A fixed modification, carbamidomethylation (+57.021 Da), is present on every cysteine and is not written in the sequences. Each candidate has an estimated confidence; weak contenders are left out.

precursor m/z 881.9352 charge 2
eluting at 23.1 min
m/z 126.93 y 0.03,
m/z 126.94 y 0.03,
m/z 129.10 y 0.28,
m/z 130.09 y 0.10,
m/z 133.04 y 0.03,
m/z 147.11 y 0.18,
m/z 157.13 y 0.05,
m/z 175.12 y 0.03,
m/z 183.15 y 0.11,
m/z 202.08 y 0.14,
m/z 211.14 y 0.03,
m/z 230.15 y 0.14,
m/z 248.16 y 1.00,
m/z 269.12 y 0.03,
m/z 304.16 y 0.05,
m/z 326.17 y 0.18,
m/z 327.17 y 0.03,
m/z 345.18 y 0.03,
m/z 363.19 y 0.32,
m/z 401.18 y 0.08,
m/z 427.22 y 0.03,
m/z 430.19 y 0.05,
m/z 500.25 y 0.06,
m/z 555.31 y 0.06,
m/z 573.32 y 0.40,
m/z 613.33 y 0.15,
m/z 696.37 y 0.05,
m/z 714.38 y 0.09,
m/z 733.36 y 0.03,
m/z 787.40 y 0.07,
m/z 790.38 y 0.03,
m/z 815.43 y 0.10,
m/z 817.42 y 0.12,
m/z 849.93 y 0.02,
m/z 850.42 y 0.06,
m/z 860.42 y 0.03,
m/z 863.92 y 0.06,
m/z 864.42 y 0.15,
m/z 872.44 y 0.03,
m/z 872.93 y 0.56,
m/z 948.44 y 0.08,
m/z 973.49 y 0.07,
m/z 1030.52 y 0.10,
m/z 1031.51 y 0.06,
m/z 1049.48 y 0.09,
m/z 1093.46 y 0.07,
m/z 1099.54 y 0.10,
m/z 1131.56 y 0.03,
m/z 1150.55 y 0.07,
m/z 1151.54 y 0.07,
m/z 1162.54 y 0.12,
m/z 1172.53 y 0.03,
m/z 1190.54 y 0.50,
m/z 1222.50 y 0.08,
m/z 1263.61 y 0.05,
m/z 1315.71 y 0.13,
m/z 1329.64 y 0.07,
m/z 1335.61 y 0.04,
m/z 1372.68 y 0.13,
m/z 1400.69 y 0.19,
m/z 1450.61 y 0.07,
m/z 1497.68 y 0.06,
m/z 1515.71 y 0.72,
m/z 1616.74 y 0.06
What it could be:
  ERDVLTTGTGCPIDTK - very strong
Formula: C72H123N21O28S; Calculated monoisotopic mass: 1761.8567 Da; Mass error: -0.5 ppm; Cleavages seen: 13 of 15; Order taken from the database: R2-D3, P12-I13
Ions assigned:
y(1)-H2O 129.10
y(1)-NH3 130.09
immonium C(cam) 133.04
y(1) 147.11
int PI-CO 183.15
int PI 211.14
y(2)-H2O 230.15
y(2) 248.16
b(2)-NH3 269.12
int PID 326.17
y(3)-H2O 345.18
y(3) 363.19
b(3) 401.18
int PIDT 427.22
b(4) 500.25
y(5)-H2O 555.31
y(5) 573.32
b(5) 613.33
b(6)-H2O 696.37
b(6) 714.38
y(6) 733.36
y(7) 790.38
b(7) 815.43
y(15)^2 817.42
b(8) 872.44
parent-H2O^2 872.93
y(9) 948.44
b(9) 973.49
b(10) 1030.52
y(10) 1049.48
y(11) 1150.55
y(11) 13C 1151.54
b(11)-H2O 1172.53
b(11) 1190.54
y(12) 1263.61
b(13) 1400.69
b(14)-H2O 1497.68
b(14) 1515.71
b(15) 1616.74

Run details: Enzyme: trypsin. The data were collected using HCD fragmentation.